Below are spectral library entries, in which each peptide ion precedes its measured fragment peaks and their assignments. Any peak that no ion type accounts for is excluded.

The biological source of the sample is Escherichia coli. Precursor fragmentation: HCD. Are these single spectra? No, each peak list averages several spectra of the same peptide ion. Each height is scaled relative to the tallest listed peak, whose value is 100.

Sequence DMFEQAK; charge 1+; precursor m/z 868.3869
-----
84.081|31.3 <K-NH3 immonium>
101.072|23.2 <Q immonium>
120.081|93.9 <F immonium>
129.102|48.2 <y1-H2O>
247.075|100.0 <b2>
277.118|77.8 <int(FE)>
346.208|28.1 <y3>
394.145|55.4 <b3>
475.252|21.1 <y4>
523.186|43.4 <b4>
-----
Probability: 99%

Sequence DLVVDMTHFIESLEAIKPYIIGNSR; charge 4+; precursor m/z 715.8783
-----
199.145|3.4 <int(VV)>
201.089|2.2 <int(EA)>
201.124|94.1 <a2>
229.120|56.6 <b2>
233.130|2.6 <int(PY-CO)>
242.188|4.2 <int(IK)>
261.125|4.3 <int(PY)>
328.189|15.6 <b3>
374.210|3.5 <int(PYI)>
433.218|12.0 <y4>
460.256|5.7 <y8^2>
524.304|10.7 <y9^2>
546.303|10.5 <y5>
616.367|3.4 <y11^2>
659.388|5.9 <y6>
680.887|5.2 <y12^2>
696.385|4.7 <y18^3>
730.068|2.2 <y19^3>
773.748|2.8 <y20^3>
780.945|4.1 <y14^2>
812.090|8.8 <y21^3>
822.451|6.3 <y7>
845.115|14.8 <y22^3>
845.452|25.7 <y22^3 13C>
878.141|9.9 <y23^3>
902.009|7.0 <y16^2>
919.504|100.0 <y8>
975.545|10.3 <y17^2>
1044.073|6.3 <y18^2>
1047.599|17.0 <y9>
1058.502|3.1 <b9>
1094.599|2.9 <y19^2>
1160.686|4.6 <y10>
1217.636|2.7 <y21^2>
1231.719|3.9 <y11>
1360.764|2.4 <y12>
1387.665|3.1 <b12>
-----
Probability: 99%